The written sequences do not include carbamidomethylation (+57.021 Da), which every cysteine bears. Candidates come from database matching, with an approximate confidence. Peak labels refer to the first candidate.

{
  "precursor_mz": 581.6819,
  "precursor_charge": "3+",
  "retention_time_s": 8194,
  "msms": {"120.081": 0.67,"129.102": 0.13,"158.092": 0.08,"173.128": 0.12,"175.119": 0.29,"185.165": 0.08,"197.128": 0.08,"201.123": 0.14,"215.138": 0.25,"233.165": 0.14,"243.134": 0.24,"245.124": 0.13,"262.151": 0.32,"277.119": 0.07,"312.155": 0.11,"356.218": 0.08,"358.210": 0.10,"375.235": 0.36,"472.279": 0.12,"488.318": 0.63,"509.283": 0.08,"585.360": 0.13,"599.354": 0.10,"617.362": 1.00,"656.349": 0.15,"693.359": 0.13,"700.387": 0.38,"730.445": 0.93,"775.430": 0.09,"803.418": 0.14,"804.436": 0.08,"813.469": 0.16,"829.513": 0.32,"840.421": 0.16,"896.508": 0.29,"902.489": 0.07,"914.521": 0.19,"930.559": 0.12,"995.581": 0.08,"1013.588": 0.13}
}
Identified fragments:
mz,ion
175.119,y(1) +R
262.151,y(2) +S
375.235,y(3) +L
488.318,y(4) +I
617.362,y(5) +E
730.445,y(6) +I
829.513,y(7) +V
930.559,y(8) +T
472.279,b(4)
585.360,b(5) +I
700.387,b(6) +D
813.469,b(7) +L
914.521,b(8) +T
1013.588,b(9) +V
158.092,y(1)-NH3
245.124,y(2)-NH3
358.210,y(3)-NH3
599.354,y(5)-H2O
896.508,b(8)-H2O
995.581,b(9)-H2O
173.128,int. TV-CO
197.128,int. TL-H2O
201.123,int. TV
215.138,int. TL
243.134,int. IE
356.218,int. IEI
Candidates, best first:
1. KETLIDLTVIEILSR (0.99)
Chemical formula: C78H139N19O25 | Calculated mass: 1742.0190 Da | Error: +2.8 ppm | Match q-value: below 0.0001 | Neutral mass: 1742.024 Da | Order taken from the database: K1-L4

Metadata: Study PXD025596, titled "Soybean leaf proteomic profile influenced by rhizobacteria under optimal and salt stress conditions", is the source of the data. Sample source (organism): Glycine max. Sample details: material: leaf; setting: growth chamber, vermiculite; time: 28 days after planting. The peptides come from proteins digested with trypsin. Instrument used: Q Exactive HF.